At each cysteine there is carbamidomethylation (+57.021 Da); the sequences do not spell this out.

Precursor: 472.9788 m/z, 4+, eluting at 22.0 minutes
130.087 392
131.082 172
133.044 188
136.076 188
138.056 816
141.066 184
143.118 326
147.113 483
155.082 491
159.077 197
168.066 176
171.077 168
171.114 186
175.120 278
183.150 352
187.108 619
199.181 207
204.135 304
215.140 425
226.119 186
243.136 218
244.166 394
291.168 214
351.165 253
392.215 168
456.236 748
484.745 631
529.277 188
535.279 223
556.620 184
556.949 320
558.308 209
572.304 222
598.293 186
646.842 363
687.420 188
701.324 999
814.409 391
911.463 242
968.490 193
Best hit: MKGNTGSSGTGPIGDHTSGK, 90%
Molecular formula: C75H125N25O30S | Theoretical neutral mass: 1887.8745 Da | Share of listed intensity explained: 59% | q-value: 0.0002 | Neutral mass: 1887.886 Da
Annotated peaks:
130.087 392 y1-NH3
131.082 172 int TG-CO
133.044 188 ?
136.076 188 ?
138.056 816 ?
141.066 184 int TG-H2O
143.118 326 int IG-CO
147.113 483 y1
155.082 491 int GP
159.077 197 int TG
168.066 176 ?
171.077 168 ?
171.114 186 int IG
175.120 278 ?
183.150 352 ?
187.108 619 y2-NH3
199.181 207 ?
204.135 304 y2
215.140 425 ?
226.119 186 ?
243.136 218 ?
244.166 394 ?
291.168 214 y3
351.165 253 y7 2+
392.215 168 y4
456.236 748 y9 2+
484.745 631 y10 2+
529.277 188 y5
535.279 223 ?
556.620 184 ?
556.949 320 ?
558.308 209 ?
572.304 222 ?
598.293 186 y13-H2O 2+
646.842 363 ?
687.420 188 ?
701.324 999 y7
814.409 391 y8
911.463 242 y9
968.490 193 y10

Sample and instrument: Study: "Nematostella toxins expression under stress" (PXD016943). Organism: Nematostella vectensis. Conditions of this sample: material: whole polyps (3 females pooled); strain: North Carolina population; treatment: control (20 °C, normal conditions). Peptides were produced with trypsin as the protease. Data were collected with HCD fragmentation on Q Exactive.